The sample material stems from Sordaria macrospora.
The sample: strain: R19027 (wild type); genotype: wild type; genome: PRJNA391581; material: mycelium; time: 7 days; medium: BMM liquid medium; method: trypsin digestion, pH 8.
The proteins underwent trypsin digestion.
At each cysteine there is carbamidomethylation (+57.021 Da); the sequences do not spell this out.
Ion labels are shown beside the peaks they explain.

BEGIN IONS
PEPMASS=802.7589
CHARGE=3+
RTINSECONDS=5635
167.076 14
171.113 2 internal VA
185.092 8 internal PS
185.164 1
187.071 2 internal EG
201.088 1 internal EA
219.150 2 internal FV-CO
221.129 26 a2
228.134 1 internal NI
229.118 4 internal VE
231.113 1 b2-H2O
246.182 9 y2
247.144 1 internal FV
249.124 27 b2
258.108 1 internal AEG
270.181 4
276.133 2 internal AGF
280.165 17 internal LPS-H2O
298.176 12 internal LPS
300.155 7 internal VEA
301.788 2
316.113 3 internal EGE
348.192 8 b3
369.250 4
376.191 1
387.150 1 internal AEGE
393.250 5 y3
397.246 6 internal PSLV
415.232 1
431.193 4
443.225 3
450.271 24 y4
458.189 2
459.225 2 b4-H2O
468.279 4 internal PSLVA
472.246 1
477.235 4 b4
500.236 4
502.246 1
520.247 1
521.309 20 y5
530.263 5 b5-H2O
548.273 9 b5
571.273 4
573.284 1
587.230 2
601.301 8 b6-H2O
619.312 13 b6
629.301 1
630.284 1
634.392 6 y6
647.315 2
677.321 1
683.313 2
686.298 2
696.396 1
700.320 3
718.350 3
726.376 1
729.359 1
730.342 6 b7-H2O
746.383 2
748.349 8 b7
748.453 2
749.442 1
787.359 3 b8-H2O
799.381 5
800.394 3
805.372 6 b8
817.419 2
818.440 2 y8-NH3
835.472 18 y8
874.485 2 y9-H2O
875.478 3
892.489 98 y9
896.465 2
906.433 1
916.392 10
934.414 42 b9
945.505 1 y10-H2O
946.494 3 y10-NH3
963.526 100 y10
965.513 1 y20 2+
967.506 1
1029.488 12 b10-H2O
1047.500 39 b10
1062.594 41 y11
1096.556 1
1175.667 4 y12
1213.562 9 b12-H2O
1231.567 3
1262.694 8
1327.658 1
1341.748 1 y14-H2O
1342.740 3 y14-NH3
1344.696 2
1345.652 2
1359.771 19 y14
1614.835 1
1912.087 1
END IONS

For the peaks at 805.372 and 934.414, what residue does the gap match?
Peak-to-peak difference 129.042; matches glutamate (E), residue mass 129.043.

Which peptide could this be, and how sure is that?
TFVEAAEGELPSLVAGSNIAGFVK
Estimated probability: 99%

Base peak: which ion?
m/z 963.526 corresponds to y10, i.e. the last 10 residues (AGSNIAGFVK), charge 1+.

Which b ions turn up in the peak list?
b2, b3, b4, b5, b6, b7, b8, b9 and b10.